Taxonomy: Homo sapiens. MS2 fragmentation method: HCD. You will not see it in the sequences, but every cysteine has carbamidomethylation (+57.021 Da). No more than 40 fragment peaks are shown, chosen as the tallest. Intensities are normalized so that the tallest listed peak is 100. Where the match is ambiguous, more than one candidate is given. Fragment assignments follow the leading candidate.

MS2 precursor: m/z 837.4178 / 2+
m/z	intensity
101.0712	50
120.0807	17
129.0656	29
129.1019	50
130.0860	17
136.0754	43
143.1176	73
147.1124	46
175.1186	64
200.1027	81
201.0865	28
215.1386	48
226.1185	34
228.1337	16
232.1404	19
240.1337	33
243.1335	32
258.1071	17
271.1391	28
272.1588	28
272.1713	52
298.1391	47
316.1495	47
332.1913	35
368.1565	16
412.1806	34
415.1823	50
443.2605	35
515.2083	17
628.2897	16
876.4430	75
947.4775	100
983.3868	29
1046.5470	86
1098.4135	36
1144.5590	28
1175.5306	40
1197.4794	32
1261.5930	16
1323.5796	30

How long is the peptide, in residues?
Its length is 17 residues.

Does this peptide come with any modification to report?
No, nothing to report.

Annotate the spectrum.
147.1124  y1 +K
332.1913  y3 +GQ
876.4430  y8
947.4775  y9 +A
1046.5470  y10 +V
129.0656  b2 +GA
200.1027  b3 +A
271.1391  b4 +A
515.2083  b6 +ED
628.2897  b7 +I
129.1019  y1-H2O
130.0860  y1-NH3
101.0712  a2

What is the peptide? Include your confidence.
GAAAEDIVASEQSLGQK
Est. probability: 0.99
Lower-ranked matches: none

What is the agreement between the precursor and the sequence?
The calculated m/z comes out at 837.4207, for an error of -3.4 ppm.

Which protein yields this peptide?
DNA replication licensing factor MCM4 (MCM4, P33991), residues 133 to 149.

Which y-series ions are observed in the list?
y1, y3, y8, y9 and y10.